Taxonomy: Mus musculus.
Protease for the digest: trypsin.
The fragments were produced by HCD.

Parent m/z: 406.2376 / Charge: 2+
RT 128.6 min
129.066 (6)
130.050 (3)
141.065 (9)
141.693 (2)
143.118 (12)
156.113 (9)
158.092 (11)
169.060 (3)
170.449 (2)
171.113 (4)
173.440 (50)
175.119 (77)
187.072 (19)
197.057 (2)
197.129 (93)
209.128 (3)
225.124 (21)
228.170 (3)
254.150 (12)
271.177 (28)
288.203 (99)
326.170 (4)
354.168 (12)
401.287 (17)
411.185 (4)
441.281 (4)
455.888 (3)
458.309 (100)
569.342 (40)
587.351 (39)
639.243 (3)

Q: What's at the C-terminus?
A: Arginine, R.

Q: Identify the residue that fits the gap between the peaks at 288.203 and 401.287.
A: Peak-to-peak difference 113.084; matches leucine or isoleucine (L/I), residue mass 113.084.

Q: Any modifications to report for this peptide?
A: Affirmative: cyclisation to pyroglutamate on the N-terminus.

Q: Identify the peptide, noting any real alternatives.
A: (-17.03)-QLEGILR
Confidence in the match: 99%
Alternatives: none found

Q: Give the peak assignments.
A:
int GI-CO 143.118
y1-NH3 158.092
int EG-H2O 169.060
int GI 171.113
y1 175.119
int EG 187.072
a2 197.129
b2 225.124
y2-NH3 271.177
y2 288.203
a3 326.170
b3 354.168
y3 401.287
b4 411.185
y4-NH3 441.281
y4 458.309
y5-H2O 569.342
y5 587.351

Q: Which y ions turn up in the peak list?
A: y1, y2, y3, y4 and y5.

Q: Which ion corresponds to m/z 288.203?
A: You are looking at y2 at m/z 288.203, which corresponds to the last 2 residues (LR), charge 1+.